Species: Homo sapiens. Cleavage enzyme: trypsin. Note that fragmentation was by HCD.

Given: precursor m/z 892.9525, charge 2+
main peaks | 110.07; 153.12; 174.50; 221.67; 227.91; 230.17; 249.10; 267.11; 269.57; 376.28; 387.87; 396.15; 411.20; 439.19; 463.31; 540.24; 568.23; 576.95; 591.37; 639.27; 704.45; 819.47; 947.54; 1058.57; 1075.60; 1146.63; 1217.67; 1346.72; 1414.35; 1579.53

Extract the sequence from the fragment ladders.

Charge 2+ and m/z 892.9525 put the neutral mass of the precursor at 1783.890 Da.

y-ion series, C-terminus onward, starting at 19.018 (water plus a proton):
y1 376.28: +357.26 = K(+229.16)
y2 463.31: +87.03 = S
y3 591.37: +128.06 = Q
y4 704.45: +113.08 = L/I
y5 819.47: +115.02 = D
y6 947.54: +128.07 = Q
y7 1075.60: +128.06 = Q
y8 1146.63: +71.03 = A
y9 1217.67: +71.04 = A
y10 1346.72: +129.05 = E
Final y -> MH+: 438.18 = a gap that this step does not resolve

b-ion ladder, read starting at the N-terminus, from a single proton (1.007):
b? 439.19: +438.18 = a gap that this step does not resolve
b? 568.23: +129.04 = E
b? 639.27: +71.04 = A

Together the steps give {438.18}EAAQQDLQSK[TMT6plex], with each open stretch written as its mass. L = Leu or Ile.

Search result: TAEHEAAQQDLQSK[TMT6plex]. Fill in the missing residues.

Gap 438.18 -> TAEH (438.186)
Peptide mass: 1783.890 Da (calculated).

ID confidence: 0.99
Annotation:
| m/z | ion |
|---|---|
| 110.07 | Imm-H |
| 267.11 | EH internal |
| 568.23 | b5 |
| 463.31 | y2 |
| 704.45 | y4 |
| 439.19 | b4 |
| 639.27 | b6 |
| 230.17 | cleaved tag |
| 249.10 | EH-H2O internal |
| 591.37 | y3 |
| 376.28 | y1 |
| 1217.67 | y9 |
| 411.20 | a4 |
| 1146.63 | y8 |
| 819.47 | y5 |
| 1075.60 | y7 |
| 396.15 | EHE internal |
| 1058.57 | y7-NH3 |
| 1346.72 | y10 |
| 540.24 | a5 |
| 947.54 | y6 |